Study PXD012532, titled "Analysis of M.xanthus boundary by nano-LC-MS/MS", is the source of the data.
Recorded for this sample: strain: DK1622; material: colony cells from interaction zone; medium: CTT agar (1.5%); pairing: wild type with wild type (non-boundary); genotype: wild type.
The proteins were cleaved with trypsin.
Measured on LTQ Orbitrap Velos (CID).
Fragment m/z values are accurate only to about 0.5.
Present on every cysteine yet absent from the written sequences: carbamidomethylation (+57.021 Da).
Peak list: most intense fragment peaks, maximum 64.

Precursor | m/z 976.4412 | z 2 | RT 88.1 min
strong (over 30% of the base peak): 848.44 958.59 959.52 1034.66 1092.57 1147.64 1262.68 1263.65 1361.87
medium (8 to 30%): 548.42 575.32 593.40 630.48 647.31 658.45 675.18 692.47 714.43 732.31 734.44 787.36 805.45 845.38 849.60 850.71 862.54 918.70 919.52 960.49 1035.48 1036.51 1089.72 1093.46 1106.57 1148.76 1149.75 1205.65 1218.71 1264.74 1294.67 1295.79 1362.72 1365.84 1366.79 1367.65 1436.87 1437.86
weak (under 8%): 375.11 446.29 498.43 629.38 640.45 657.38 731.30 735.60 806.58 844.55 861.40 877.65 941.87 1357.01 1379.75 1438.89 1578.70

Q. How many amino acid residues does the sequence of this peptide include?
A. It contains 18 residues.

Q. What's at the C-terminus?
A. R (arginine).

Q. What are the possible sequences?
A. TEADVAAFIDNACQAAER (prob. 99%)

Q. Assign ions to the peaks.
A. y4 at 446.29, b5-H2O at 498.43, a7 at 630.48, b7-H2O at 640.45, b7 at 658.45, y6 at 734.44, y6 isotope at 735.60, y7-H2O or b8-H2O at 787.36, y7 or b8 at 805.45, y16++ at 861.40, b9 at 918.70, y8 at 919.52, y9 at 1034.66, y9 isotope at 1035.48, y10 at 1147.64, y10 isotope at 1148.76, b12 at 1218.71, y11 at 1294.67, y11 isotope at 1295.79, y12 at 1365.84, y12 isotope at 1366.79, y13 at 1436.87